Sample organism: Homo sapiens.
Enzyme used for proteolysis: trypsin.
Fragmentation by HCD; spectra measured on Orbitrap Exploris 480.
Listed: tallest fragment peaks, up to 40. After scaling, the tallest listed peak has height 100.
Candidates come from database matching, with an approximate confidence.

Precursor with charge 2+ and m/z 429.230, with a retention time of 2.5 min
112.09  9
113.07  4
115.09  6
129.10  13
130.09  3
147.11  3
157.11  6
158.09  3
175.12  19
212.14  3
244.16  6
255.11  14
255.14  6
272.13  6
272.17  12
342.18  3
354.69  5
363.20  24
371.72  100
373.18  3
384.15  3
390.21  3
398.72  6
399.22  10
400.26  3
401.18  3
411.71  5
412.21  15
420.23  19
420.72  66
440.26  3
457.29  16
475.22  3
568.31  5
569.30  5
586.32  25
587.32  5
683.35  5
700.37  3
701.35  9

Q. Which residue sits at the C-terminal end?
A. R, arginine.

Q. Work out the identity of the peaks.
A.
- y1+ +R, 175.12
- y2+ +P, 272.17
- y3+ +K, 400.26
- y4+ +G, 457.29
- y5+ +E, 586.32
- y6++ +R, 371.72
- b2+ +DR, 272.13
- b3+ +E, 401.18
- b6+ +GKP, 683.35
- y1-H2O+, 157.11
- y1-NH3+, 158.09
- y2-NH3+, 255.14
- y4-NH3+, 440.26
- y5-H2O+, 568.31
- y5-NH3+, 569.30
- y6-NH3++, 363.20
- b2-NH3+, 255.11
- b3-NH3+, 384.15
- a3+, 373.18
- parent-H2O++, 420.23
- parent-NH3++, 420.72
- immonium R-NH3, 112.09

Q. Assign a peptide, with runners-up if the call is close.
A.
1) DREGKPR - 99%

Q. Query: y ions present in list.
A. y1, y2, y3, y4, y5 and y6.

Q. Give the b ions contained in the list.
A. b2, b3 and b6.

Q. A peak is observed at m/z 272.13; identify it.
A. m/z 272.13 represents b2+, namely the first 2 residues (DR), charge 1+.